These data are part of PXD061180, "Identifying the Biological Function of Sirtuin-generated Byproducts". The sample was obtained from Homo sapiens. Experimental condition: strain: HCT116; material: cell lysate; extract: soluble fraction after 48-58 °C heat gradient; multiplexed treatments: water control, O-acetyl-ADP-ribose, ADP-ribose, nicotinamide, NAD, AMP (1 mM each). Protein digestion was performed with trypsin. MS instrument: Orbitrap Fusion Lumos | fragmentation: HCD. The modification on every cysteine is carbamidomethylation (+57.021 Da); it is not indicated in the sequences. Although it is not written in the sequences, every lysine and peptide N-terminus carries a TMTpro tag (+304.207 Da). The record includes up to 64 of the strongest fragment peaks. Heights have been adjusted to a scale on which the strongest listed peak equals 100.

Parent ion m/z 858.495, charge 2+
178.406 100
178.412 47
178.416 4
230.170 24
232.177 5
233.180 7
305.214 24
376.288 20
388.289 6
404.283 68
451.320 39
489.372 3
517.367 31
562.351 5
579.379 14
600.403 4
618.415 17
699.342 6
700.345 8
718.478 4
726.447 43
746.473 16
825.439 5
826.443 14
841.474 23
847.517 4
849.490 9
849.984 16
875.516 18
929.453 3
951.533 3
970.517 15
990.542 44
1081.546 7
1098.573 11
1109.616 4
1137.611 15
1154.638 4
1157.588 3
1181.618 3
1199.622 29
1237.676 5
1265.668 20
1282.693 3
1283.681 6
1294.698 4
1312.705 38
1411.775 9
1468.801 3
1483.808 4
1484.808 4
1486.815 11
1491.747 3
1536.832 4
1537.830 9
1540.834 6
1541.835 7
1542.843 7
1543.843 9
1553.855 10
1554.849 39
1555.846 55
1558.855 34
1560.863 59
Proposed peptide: VLTQEDFQK (99%)
Mods: only the fixed ones; Monoisotopic mass: 1714.9751 Da; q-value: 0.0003; Protein: Protein SDA1 homolog (SDAD1, Q9NVU7); Species: Homo sapiens; Precursor neutral mass: 1714.975 Da; Order not fixed by the main ion series: none
Assignments: whole tag (305.214), a1 (376.288), b1 (404.283), y1 (451.320), a2 (489.372), b2 (517.367), y2-NH3 (562.351), y2 (579.379), b3-H2O (600.403), b3 (618.415), a4 (718.478), y3 (726.447), b4 (746.473), y4 (841.474), a5 (847.517), p-H2O(2+) (849.490), p-NH3(2+) (849.984), b5 (875.516), y5 (970.517), b6 (990.542), y6-NH3 (1081.546), y6 (1098.573), a7 (1109.616), b7 (1137.611), y7-H2O (1181.618), y7 (1199.622), a8 (1237.676), b8 (1265.668), y8-H2O (1294.698), y8 (1312.705)